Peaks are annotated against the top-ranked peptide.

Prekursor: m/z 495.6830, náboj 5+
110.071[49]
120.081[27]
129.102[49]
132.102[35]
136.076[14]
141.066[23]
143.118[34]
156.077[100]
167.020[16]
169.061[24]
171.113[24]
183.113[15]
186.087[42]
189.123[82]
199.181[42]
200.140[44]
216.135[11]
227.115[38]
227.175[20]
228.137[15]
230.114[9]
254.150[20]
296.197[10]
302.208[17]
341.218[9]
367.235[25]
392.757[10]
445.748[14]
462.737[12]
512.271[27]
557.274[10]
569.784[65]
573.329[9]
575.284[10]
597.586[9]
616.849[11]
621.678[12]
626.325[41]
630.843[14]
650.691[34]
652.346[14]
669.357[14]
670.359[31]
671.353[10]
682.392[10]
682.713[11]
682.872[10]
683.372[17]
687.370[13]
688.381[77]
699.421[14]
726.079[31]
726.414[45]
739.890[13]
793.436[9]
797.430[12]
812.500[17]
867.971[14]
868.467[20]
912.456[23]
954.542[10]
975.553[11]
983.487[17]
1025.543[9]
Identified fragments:
| m/z | ion |
|---|---|
| 110.071 | imm(H) |
| 156.077 | y(1) |
| 169.061 | b(2)-NH3 |
| 186.087 | b(2) |
| 227.115 | y(2) |
| 341.218 | int(NLL) |
| 462.737 | y(8)^2+ |
| 512.271 | y(9)^2+ |
| 569.784 | y(10)^2+ |
| 621.678 | y(17)^3+ |
| 626.325 | y(11)^2+ |
| 650.691 | y(18)^3+ |
| 682.872 | y(12)^2+ |
| 683.372 | y(12)^2+ isotope |
| 688.381 | y(19)^3+ |
| 726.079 | y(20)^3+ |
| 726.414 | y(20)^3+ isotope |
| 739.890 | y(13)^2+ |
| 867.971 | y(16)^2+ |
| 868.467 | y(16)^2+ isotope |
Suggested sequence: ANLLLSKGAKNILDVARQLNDAH
Match probability: 0.99
Not ruled out: none in contention
Modified residues: none; Elemental formula: C107H184N34O33; Monoisotopic mass: 2473.3765 Da; Precursor error: +0.9 ppm; Explained intensity: 45%; From protein: Porphobilinogen deaminase (HMBS, P08397); Residues: 339-361; Organism: Homo sapiens; Observed mass: 2473.379 Da

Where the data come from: Organisms in this study: Escherichia coli and Homo sapiens. Sample details: strain: A549; material: cells. Undigested sample; no protease applied. Mass spectrometer Orbitrap Exploris 480, fragmentation HCD.